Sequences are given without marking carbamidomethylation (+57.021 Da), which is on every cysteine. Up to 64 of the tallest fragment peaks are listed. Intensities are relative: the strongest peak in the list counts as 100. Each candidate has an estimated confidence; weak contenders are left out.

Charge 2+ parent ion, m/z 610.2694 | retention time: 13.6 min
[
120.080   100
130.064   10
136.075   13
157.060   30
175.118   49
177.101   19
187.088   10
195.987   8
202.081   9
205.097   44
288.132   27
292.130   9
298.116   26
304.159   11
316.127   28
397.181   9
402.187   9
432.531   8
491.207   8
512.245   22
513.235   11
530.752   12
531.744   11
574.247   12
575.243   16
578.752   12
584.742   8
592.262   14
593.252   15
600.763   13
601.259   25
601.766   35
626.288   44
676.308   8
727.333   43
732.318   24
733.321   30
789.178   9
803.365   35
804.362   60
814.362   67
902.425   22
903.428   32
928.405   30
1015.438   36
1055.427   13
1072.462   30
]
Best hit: FGSNSTNSSYR [very strong]
Mods: none
Calculated mass: 1218.5265 Da
Error: -1.9 ppm
Intensity explained: 54%
Bonds covered: 8 of 10
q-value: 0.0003
Protein: 4Fe-4S ferredoxin-type domain-containing protein (cid-1, Q09409)
Protein positions: 1383-1393
Taxon: Caenorhabditis elegans
Residues the ladder does not order: S8-Y10
Peak identities:
| m/z | ion |
|---|---|
| 120.08 | imm. F |
| 814.36 | y7+ |
| 175.12 | y1+ |
| 626.29 | y5+ |
| 205.10 | b2+ |
| 727.33 | y6+ |
| 1015.44 | y9+ |
| 601.77 | precursor-H2O++ 13C |
| 1072.46 | y10+ |
| 928.41 | y8+ |
| 601.26 | precursor-H2O++ |
| 512.25 | y4+ |
| 177.10 | a2+ |
| 1055.43 | y10-NH3+ |
| 136.08 | imm. Y |
| 187.09 | b2-H2O+ |
| 292.13 | b3+ |
| 202.08 | internal SN |

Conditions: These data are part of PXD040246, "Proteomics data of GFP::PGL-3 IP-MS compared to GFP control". The biological source of the sample is Caenorhabditis elegans. The sample: material: embryos; treatment: heat stress (26 °C); extract: GFP-Trap immunoprecipitation. Digestion protease: trypsin. The fragmentation method was HCD, and the measurements were made on Orbitrap Exploris 480.